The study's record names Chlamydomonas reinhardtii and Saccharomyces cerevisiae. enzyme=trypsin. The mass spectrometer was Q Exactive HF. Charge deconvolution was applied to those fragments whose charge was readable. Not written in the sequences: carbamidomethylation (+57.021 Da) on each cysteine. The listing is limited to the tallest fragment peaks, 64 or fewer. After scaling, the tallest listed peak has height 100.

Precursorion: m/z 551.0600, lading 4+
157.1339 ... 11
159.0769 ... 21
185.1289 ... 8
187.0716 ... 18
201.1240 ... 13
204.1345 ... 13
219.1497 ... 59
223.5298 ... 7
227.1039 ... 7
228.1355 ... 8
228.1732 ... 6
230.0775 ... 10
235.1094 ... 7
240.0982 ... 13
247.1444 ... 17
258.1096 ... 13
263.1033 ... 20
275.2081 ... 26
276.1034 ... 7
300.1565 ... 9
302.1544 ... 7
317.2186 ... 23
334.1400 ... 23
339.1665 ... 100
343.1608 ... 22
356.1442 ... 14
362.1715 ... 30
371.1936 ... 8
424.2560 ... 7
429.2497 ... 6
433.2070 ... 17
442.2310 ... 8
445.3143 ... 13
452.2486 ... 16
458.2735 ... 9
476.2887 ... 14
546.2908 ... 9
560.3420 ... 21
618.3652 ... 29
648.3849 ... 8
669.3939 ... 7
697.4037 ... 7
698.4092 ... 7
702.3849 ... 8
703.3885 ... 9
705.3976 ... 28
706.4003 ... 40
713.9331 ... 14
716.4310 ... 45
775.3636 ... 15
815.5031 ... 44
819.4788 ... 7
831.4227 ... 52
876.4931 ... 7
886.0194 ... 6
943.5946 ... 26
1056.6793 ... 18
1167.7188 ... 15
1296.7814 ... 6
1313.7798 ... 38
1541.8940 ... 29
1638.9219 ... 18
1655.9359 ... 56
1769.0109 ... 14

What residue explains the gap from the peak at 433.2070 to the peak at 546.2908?
A residue mass of 113.0841, that of leucine or isoleucine (L/I), matches the observed gap of 113.0838.

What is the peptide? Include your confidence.
#1 VFDALNDLEQLKVGVDAVKK: 99%

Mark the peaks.
219.1497 is a2, 1655.9359 is y15, 716.4310 is y7, 815.5031 is y8, 1313.7798 is y12, 362.1715 is b3, 1541.8940 is y14, 275.2081 is y2, 943.5946 is y9, 334.1400 is int. FDA, 343.1608 is int. LND, 560.3420 is y5, 159.0769 is int. DA-CO, 263.1033 is int. FD, 1056.6793 is y10, 187.0716 is int. DA, 1638.9219 is y15-NH3, 247.1444 is b2, 433.2070 is b4, 775.3636 is b7, 1167.7188 is y11-NH3, 476.2887 is y13 3+, 713.9331 is y13 2+, 1769.0109 is y16, 445.3143 is y4, 240.0982 is int. EQ-H2O, 258.1096 is int. EQ, 157.1339 is int. AL-CO, 230.0775 is int. ND, 546.2908 is b5, 300.1565 is int. DAL, 648.3849 is y12-H2O 2+, 185.1289 is int. AL, 371.1936 is int. LEQ, 228.1355 is int. LN, 876.4931 is y16-NH3 2+, 235.1094 is int. FD-CO, 228.1732 is int. KV

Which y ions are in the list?
y2, y4, y5, y7, y8, y9, y10, y12, y13, y14, y15 and y16.

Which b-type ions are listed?
b2, b3, b4, b5 and b7.